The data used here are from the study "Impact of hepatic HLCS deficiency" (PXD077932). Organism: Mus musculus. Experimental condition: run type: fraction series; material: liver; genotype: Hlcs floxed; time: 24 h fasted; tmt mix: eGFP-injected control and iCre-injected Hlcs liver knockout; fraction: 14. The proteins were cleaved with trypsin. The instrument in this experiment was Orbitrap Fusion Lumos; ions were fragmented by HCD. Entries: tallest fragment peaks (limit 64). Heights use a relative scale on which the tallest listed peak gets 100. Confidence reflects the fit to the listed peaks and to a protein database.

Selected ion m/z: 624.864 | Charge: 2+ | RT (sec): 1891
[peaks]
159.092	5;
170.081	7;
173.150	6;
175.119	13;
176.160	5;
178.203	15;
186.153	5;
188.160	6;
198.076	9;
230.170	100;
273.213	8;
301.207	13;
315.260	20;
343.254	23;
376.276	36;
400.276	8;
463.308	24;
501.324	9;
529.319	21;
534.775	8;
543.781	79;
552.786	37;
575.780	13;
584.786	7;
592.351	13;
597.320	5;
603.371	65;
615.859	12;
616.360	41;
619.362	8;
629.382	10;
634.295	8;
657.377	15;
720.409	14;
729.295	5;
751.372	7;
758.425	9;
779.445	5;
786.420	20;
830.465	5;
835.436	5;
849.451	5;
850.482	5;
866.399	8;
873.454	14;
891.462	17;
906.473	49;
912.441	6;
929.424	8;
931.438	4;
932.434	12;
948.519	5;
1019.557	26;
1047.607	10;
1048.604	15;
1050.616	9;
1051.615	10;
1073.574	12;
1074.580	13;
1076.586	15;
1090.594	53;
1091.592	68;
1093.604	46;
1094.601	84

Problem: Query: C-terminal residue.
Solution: That is lysine (K).

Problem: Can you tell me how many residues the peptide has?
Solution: The peptide has 7 residues.

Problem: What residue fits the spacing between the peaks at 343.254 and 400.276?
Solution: Observed difference: 57.022. Matching residue: glycine (G). Residue mass: 57.021.

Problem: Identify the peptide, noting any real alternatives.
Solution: (tmt)-LGEQESK(tmt) (confidence 99%)

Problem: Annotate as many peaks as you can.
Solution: y1 (376.276); y2 (463.308); y3 (592.351); y4 (720.409); y5 (849.451); y6 (906.473); b1 (343.254); b2 (400.276); b3 (529.319); b4 (657.377); b5 (786.420); b6 (873.454); a1 (315.260); a3 (501.324); a4 (629.382); a5 (758.425); precursor-H2O²⁺ (615.859); cleaved tag (230.170)